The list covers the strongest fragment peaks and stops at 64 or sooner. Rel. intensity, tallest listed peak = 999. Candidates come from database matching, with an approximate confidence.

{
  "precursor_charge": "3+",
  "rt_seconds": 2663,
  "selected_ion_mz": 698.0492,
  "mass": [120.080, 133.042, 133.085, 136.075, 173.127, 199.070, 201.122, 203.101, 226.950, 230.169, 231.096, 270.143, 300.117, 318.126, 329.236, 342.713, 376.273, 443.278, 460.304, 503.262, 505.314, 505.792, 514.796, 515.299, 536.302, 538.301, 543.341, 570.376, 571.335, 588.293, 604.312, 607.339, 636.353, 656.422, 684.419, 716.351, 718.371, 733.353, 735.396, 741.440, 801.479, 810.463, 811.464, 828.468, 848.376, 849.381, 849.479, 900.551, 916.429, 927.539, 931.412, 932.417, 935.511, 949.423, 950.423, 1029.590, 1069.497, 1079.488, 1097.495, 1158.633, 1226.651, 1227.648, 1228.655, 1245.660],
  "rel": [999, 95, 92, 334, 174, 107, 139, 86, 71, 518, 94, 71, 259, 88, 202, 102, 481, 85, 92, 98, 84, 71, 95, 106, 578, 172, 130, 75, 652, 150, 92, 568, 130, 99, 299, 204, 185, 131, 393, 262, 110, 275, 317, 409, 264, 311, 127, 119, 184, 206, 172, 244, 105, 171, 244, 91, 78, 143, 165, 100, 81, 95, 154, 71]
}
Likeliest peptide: (+229.16)-VNQIGSVTESLQAC(+57.02)K(+229.16)
Conf.: 0.50
Alternative assignments: (+229.16)-VNQIGSVTESIQAC(+57.02)K(+229.16), probability 0.50
Leucine and isoleucine cannot be told apart here.
Fragment matches for the leading candidate:
  133.042 immonium C(cam)
  173.127 int(VT-CO)
  201.122 int(VT)
  203.101 int(TE-CO)
  230.169 whole tag
  231.096 int(TE)
  300.117 int(TES-H2O)
  318.126 int(TES)
  329.236 b_1
  376.273 y_1
  443.278 b_2
  536.302 y_2
  543.341 a_3
  571.335 b_3
  607.339 y_3
  656.422 a_4
  684.419 b_4
  718.371 y_4-NH3
  735.396 y_4
  741.440 b_5
  810.463 b_6-H2O
  828.468 b_6
  927.539 b_7
  935.511 y_6
  1226.651 b_10-H2O
  1227.648 b_10-H2O isotope

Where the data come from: Digest: trypsin. These are HCD spectra.